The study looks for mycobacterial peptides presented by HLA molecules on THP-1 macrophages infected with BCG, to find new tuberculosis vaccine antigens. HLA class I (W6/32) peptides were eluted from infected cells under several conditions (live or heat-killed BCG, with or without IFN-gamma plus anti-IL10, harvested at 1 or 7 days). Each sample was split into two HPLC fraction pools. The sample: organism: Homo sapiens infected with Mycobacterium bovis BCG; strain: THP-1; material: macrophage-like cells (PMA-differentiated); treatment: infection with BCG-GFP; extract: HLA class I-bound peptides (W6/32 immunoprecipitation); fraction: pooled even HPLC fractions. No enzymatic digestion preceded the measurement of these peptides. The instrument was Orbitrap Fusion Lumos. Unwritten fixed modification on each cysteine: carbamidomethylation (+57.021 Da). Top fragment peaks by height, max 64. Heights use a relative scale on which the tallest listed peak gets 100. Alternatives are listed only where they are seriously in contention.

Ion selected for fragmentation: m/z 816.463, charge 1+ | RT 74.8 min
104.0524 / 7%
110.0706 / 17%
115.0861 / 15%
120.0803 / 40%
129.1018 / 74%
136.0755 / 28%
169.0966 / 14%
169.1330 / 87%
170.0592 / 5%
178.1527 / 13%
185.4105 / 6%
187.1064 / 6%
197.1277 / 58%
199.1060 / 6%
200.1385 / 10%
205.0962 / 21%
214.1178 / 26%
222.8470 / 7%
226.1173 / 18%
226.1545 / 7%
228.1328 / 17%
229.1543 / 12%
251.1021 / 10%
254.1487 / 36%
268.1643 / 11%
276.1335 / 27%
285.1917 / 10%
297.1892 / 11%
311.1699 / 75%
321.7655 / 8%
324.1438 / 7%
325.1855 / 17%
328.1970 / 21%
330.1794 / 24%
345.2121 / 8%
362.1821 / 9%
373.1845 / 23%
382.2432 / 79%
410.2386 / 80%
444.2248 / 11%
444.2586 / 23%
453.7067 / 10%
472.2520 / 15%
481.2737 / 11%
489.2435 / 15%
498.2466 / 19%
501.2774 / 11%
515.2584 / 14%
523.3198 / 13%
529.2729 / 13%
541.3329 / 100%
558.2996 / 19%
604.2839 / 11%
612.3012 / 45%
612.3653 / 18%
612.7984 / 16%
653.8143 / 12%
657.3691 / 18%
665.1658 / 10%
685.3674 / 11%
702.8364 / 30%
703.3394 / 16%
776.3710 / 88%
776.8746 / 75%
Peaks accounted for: [(345.2121, "y4"), (541.3329, "y6"), (612.3653, "y7"), (205.0962, "b2"), (276.1335, "b3"), (373.1845, "b4"), (472.2520, "b5"), (529.2729, "b6"), (685.3674, "b8"), (444.2586, "a5"), (501.2774, "a6"), (657.3691, "a8"), (120.0803, "F immonium")]
Hits:
1) FGAPVGGVL	0.99
Modified residues: none | Elemental formula: C39H61N9O10 | Share of listed intensity explained: 21% | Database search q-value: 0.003